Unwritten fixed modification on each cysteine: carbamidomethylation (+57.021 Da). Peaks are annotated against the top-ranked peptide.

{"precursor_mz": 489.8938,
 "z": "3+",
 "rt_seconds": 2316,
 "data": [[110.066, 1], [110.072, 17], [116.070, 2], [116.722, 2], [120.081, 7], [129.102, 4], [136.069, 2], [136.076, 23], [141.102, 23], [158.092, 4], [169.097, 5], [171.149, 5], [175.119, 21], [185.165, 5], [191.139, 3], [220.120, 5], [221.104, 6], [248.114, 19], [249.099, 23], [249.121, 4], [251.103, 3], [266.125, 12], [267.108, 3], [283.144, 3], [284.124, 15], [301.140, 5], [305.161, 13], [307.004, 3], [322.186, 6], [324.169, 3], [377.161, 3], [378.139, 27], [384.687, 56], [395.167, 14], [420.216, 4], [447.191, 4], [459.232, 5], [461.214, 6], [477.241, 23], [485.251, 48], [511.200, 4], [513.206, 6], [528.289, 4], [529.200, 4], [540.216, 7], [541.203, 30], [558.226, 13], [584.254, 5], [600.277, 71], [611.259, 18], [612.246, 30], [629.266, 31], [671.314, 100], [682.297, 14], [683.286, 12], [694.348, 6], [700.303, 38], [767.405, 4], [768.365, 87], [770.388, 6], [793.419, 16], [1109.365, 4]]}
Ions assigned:
175.119	y1
322.186	y2
485.251	y3
600.277	y4
671.314	y5
768.365	y6
384.687	y6 2+
266.125	b2
395.167	b3
558.226	b4
629.266	b5
700.303	b6
158.092	y1-NH3
305.161	y2-NH3
248.114	b2-H2O
249.099	b2-NH3
377.161	b3-H2O
378.139	b3-NH3
540.216	b4-H2O
541.203	b4-NH3
611.259	b5-H2O
612.246	b5-NH3
682.297	b6-H2O
141.102	int AP-CO
169.097	int AP
267.108	int HE
284.124	int PAD
110.072	H immonium
120.081	F immonium
136.076	Y immonium
Possible identities:
#1 QHEYAAPADYFR, probability 99%
Modifications: none
Theoretical neutral mass: 1466.6579 Da
Mass error: +1.2 ppm
Intensity explained: 82%
Source protein: Nucleoporin p58/p45 (NUP58, Q9BVL2)
Residues: 336-347
Neutral mass: 1466.660 Da
Stretches of unproven order: Q1-H2

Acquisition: Species of origin: Homo sapiens. Fragmentation | HCD.